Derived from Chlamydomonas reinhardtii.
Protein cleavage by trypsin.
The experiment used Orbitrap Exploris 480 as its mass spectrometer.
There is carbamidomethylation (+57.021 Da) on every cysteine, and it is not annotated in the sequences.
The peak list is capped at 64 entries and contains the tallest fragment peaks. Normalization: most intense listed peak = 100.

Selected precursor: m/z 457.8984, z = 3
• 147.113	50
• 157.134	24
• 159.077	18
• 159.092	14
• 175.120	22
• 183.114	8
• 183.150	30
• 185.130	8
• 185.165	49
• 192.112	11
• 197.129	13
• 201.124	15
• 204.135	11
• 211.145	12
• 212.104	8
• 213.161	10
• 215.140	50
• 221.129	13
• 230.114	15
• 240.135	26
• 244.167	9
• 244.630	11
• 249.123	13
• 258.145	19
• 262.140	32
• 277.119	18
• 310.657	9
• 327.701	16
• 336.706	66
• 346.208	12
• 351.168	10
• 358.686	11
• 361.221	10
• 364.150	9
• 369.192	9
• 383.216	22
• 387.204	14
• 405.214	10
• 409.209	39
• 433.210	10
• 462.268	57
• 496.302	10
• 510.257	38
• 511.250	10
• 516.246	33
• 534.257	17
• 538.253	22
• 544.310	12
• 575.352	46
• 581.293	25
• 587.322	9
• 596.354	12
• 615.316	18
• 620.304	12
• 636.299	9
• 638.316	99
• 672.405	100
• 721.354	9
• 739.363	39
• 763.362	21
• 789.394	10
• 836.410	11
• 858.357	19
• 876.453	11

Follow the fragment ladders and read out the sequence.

The precursor appears at m/z 457.8984 with charge 3+; its neutral mass is 1370.673 Da.

Here is the y series, read from the C-terminus and starting from water plus a proton (19.018):
y1 147.113: +128.095 = K
y2 262.140: +115.027 = D
y3 409.209: +147.069 = F
y4 510.257: +101.048 = T
y5 581.293: +71.036 = A
y6 638.316: +57.023 = G
y7 739.363: +101.047 = T
Remaining mass between the last y ion and MH+: 632.32 = a stretch that the mass alone does not identify

b series | from N-terminus | start H+ (1.007):
b2 258.145: +257.138 = tentatively E + K, or R + T, order unknown
b3 405.214: +147.069 = F
b4 534.257: +129.043 = E

Across the two ladders, b 534.257 to the complement of y 739.363: 99.07 = V

The steps fix [257.138]FEVTGATFDK, where a mass stands for residues that they leave open.

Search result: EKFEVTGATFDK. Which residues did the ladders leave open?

EK weighs 257.138, for the gap of 257.138.
Peptide mass: 1370.672 Da (calculated).

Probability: 99%
Fragment assignments: y1+ = 147.113 | internal TGA-H2O = 212.104 | internal TGA = 230.114 | b2-H2O+ = 240.135 | b2+ = 258.145 | y2+ = 262.140 | y6-H2O++ = 310.657 | b6-H2O++ = 358.686 | internal TFD = 364.150 | b3-H2O+ = 387.204 | b3+ = 405.214 | y3+ = 409.209 | y4+ = 510.257 | b4-H2O+ = 516.246 | b4+ = 534.257 | y5+ = 581.293 | b5-H2O+ = 615.316 | y6-H2O+ = 620.304 | y6+ = 638.316 | y7-H2O+ = 721.354 | y7+ = 739.363